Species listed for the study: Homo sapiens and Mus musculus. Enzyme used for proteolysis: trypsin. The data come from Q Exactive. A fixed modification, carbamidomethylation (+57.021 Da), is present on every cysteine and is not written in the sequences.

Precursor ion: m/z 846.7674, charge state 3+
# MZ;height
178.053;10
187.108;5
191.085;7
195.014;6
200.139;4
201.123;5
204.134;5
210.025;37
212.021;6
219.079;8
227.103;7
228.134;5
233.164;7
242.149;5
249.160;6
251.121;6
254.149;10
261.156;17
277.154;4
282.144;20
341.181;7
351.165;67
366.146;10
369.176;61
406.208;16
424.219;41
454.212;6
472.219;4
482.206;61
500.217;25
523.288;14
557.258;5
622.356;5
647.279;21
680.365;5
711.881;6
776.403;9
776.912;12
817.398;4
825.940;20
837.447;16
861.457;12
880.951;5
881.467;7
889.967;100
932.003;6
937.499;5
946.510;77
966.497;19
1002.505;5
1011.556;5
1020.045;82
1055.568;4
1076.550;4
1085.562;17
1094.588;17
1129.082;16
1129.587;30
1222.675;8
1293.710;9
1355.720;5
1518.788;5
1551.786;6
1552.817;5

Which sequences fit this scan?
[Gln->pyro-Glu]-QAVSMFLGAVEEAKKEGGTVVYGGK
Est. probability: 99%

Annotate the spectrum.
y2: 204.134
y3: 261.156
y4: 424.219
y5: 523.288
y6: 622.356
y9: 837.447
y10: 966.497
y11: 1094.588
y12: 1222.675
y13: 1293.710
y14^2: 711.881
y15: 1551.786
y15^2: 776.403
y16^2: 825.940
y17^2: 861.457
y18^2: 889.967
y19^2: 946.510
y20^2: 1020.045
y21^2: 1085.562
y22^2: 1129.082
b3: 282.144
b4: 369.176
b5: 500.217
b6: 647.279
b8: 817.398
y2-17: 187.108
y4-18: 406.208
y18-18^2: 880.951
y19-18^2: 937.499
y21-18^2: 1076.550
b4-18: 351.165
b5-18: 482.206
a3: 254.149
a4: 341.181
a5: 472.219
int. SM-28: 191.085
int. AK: 200.139
int. TV: 201.123
int. SM: 219.079
int. GAV: 228.134
int. LGA: 242.149
int. SMF: 366.146
y22^2 iso1: 1129.587

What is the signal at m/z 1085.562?
Peak m/z 1085.562 -> y21^2: the last 21 residues (MFLGAVEEAKKEGGTVVYGGK), charge 2+.

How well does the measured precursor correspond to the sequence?
Theoretical m/z 846.7685; mass error -1.3 ppm.